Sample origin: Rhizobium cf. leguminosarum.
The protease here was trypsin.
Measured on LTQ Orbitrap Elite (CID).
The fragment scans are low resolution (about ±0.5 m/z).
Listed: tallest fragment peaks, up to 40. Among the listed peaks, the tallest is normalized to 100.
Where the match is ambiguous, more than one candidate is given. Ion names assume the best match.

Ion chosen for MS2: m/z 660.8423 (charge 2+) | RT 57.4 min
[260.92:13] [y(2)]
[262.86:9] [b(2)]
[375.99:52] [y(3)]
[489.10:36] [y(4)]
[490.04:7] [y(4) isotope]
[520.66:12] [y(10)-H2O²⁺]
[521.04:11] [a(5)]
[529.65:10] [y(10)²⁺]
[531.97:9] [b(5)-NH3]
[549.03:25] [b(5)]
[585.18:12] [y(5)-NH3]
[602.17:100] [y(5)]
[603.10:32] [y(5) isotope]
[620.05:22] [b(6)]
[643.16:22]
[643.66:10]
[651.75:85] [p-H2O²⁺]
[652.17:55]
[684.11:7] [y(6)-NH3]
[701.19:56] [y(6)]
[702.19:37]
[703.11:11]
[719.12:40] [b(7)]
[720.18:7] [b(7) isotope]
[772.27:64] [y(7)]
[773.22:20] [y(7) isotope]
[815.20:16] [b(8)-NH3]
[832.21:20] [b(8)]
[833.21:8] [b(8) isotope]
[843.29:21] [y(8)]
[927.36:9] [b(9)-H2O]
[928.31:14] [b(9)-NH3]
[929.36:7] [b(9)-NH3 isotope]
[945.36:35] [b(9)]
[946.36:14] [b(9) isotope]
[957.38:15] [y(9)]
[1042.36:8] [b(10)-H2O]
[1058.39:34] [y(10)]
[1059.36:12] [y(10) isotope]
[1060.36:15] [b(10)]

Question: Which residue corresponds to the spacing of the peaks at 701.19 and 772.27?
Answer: A difference of 71.08 is observed; it matches alanine (A), residue mass 71.04.

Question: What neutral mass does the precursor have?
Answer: 1319.670 Da. Working: subtract the proton mass 1.00728 from the m/z, then multiply by 2.

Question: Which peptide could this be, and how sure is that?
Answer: {"FDTNAAVLIDNK": "99%"}

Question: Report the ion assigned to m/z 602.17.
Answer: The ion observed at m/z 602.17 is y(5). It represents the last 5 residues (LIDNK), charge 1+.

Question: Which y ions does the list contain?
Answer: y2, y3, y4, y5, y6, y7, y8, y9 and y10.

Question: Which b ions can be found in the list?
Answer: b2, b5, b6, b7, b8, b9 and b10.

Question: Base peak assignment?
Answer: Ion: y(5). m/z: 602.17. Corresponds to the last 5 residues (LIDNK), charge 1+.